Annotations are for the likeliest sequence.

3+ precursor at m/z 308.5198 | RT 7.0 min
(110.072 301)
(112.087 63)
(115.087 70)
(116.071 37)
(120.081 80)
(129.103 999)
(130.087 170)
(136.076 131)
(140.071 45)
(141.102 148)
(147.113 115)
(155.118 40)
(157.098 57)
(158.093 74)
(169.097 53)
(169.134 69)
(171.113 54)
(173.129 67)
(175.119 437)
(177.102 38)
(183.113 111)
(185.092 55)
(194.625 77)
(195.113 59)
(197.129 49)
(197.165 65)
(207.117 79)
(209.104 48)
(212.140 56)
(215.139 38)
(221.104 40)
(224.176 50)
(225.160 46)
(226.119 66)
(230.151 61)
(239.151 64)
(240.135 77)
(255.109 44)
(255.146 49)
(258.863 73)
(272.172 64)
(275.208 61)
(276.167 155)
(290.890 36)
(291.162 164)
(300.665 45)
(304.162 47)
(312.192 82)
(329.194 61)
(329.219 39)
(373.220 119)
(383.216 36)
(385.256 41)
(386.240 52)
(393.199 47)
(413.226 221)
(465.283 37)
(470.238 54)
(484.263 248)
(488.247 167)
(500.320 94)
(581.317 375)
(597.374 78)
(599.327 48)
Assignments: 175.119 is y(1)+; 581.317 is y(5)+; 110.072 is Imm-H; 484.263 is y(4)+; 413.226 is y(3)+; 291.162 is y(5)++; 276.167 is y(2)+; 207.117 is y(3)++; 158.093 is y(1)-NH3+; 112.087 is Imm-R-NH3; 230.151 is b(2)+; 212.140 is b(2)-H2O+
Putative peptide: TKIPAHTR - very high, 98%
Elemental formula: C40H70N14O11; Calculated monoisotopic mass: 922.5348 Da; Intensity explained: 34%; Backbone bonds with an ion: 6 of 7; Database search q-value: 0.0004; Protein: Target of rapamycin complex subunit LST8 (Mlst8, Q9DCJ1); Precursor neutral mass: 922.538 Da; Stretches of unproven order: T1-K2

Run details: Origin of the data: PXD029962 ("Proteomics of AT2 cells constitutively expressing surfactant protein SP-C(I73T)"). The sample originates from Mus musculus. Recorded for this sample: strain: C57BL/6J; material: isolated lung alveolar type 2 cells; genotype: wild type (WT/CreERT). The protein sample was treated with trypsin for digestion. Spectra were acquired by HCD fragmentation; the instrument was Q Exactive HF.